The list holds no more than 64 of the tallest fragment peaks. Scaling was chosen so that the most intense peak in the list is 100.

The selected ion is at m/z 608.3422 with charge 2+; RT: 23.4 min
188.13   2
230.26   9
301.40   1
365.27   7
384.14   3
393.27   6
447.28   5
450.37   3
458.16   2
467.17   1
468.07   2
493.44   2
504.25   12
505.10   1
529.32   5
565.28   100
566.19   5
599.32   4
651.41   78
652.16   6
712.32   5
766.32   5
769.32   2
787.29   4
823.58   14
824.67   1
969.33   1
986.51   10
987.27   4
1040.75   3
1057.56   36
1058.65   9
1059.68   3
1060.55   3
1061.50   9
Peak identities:
365.27  a_1
393.27  b_1
447.28  y_2
450.37  b_2
504.25  y_3
505.10  y_3+i
565.28  b_3
566.19  b_3+i
599.32  precursor-H2O²⁺
651.41  y_4
712.32  b_4
766.32  y_5
769.32  b_5
823.58  y_6
824.67  y_6+i
Peptide: (tmt)-YGDFGK(tmt)A - 0.99
PTMs: a TMT 6/10/11-plex tag on the N-terminus and a TMT 6/10/11-plex tag on K6
Formula: C51[13C]8H88N10[15N]2O15
Monoisotopic mass: 1214.6701 Da
Backbone bonds with an ion: 5 of 6

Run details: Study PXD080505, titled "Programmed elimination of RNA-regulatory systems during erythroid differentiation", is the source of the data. Organisms in this study: Homo sapiens and Mus musculus. Sample conditions: material: sorted blood reticulocytes; method: TMT multiplexed, SPS-MS3 with FAIMS; fraction: BPRP fraction 07. Digest: trypsin. Precursor fragmentation: CID. Low-resolution MS/MS; allow 0.5 m/z on fragment masses.